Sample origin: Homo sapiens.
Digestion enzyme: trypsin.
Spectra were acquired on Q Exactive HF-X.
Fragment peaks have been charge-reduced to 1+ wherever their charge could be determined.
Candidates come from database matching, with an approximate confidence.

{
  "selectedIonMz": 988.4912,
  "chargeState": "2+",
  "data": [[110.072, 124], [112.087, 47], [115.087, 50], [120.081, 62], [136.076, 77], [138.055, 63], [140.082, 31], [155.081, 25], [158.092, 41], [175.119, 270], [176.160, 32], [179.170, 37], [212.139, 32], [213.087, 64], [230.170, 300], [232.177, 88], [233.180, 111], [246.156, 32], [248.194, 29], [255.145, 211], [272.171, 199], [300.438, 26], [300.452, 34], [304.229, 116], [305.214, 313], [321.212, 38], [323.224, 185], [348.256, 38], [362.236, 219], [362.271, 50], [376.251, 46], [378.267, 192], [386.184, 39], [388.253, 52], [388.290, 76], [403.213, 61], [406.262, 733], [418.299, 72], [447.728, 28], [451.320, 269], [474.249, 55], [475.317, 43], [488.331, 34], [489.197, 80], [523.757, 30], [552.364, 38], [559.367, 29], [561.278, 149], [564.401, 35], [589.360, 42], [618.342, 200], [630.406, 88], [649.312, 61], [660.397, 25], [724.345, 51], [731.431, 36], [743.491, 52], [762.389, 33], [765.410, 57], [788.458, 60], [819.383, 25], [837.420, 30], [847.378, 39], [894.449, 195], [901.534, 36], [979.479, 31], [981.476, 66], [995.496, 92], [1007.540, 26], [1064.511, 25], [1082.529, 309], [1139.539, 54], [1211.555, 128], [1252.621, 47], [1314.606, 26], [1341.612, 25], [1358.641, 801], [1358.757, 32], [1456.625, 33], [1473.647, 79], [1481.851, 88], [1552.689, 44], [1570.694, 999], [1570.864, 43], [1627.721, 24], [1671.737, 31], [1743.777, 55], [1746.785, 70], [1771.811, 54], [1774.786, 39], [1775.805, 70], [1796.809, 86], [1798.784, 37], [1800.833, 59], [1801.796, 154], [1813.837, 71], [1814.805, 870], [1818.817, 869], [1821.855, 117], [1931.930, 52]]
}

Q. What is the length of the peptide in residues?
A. Peptide length = 15 residues.

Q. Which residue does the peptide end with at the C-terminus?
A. It is arginine (R).

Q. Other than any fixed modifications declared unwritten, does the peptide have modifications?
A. Yes. Modification entry: a TMTpro tag on the N-terminus.

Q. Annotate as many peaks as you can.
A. 175.12 = y1+, 272.17 = y2+, 403.21 = y3+, 474.25 = y4+, 561.28 = y5+, 724.35 = y6+, 837.42 = y7+, 447.73 = y8++, 995.50 = y9+, 1211.56 = y11+, 1358.64 = y12+, 1473.65 = y13+, 406.26 = b1+, 618.34 = b3+, 765.41 = b4+, 894.45 = b5+, 981.48 = b6+, 1082.53 = b7+, 1139.54 = b8+, 1252.62 = b9+, 158.09 = y1-NH3+, 255.15 = y2-NH3+, 386.18 = y3-NH3+, 1341.61 = y12-NH3+, 1456.63 = y13-NH3+, 1552.69 = y14-H2O+, 1064.51 = b7-H2O+, 378.27 = a1+, 475.32 = a2+, 979.48 = precursor-H2O++, 213.09 = int(PD), 489.20 = int(PDFE), 112.09 = imm R-NH3, 120.08 = imm F, 136.08 = imm Y, 305.21 = intact tag

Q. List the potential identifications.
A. (+304.21)-TPDFESTGLYSAMPR 0.99

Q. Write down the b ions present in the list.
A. b1, b3, b4, b5, b6, b7, b8 and b9.